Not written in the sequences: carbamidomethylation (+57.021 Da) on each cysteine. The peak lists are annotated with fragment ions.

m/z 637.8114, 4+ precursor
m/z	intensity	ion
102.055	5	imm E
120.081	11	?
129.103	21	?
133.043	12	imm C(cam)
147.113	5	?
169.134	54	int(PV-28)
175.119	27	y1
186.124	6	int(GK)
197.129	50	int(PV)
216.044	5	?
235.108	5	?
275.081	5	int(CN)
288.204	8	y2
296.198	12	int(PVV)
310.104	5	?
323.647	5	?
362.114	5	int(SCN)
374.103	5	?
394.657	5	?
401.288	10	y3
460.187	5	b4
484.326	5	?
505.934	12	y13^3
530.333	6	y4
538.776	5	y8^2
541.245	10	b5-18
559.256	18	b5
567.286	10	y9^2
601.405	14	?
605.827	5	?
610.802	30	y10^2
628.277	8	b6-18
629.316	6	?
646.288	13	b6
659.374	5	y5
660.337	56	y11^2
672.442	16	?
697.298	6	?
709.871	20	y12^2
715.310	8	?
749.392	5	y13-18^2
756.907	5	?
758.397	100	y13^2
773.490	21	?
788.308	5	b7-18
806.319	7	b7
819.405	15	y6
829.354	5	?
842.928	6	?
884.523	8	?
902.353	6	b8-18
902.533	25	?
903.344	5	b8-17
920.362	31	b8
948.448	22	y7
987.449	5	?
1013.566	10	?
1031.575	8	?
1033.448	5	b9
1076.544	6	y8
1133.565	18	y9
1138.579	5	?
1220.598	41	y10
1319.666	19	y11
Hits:
- TPCTVSCNIPVVSGKECEEIIR	0.98
Precursor error: +1.3 ppm; Matched intensity: 75%; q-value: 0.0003; Organism: Mus musculus; Residues whose order the peaks leave open: T1-T4

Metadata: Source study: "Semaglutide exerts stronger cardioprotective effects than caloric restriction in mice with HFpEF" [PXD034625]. Sampled organism(s): Mus musculus. Proteins from plasma digested with trypsin, peptides fractionated offline (Dionex Ultimate 3000), separated by Easy-nLC 1200 and measured on Orbitrap Exploris 480 or Q Exactive HF; DDA library runs, DIA for samples. Sample conditions: material: blood plasma. enzyme=trypsin. The fragments were produced by HCD.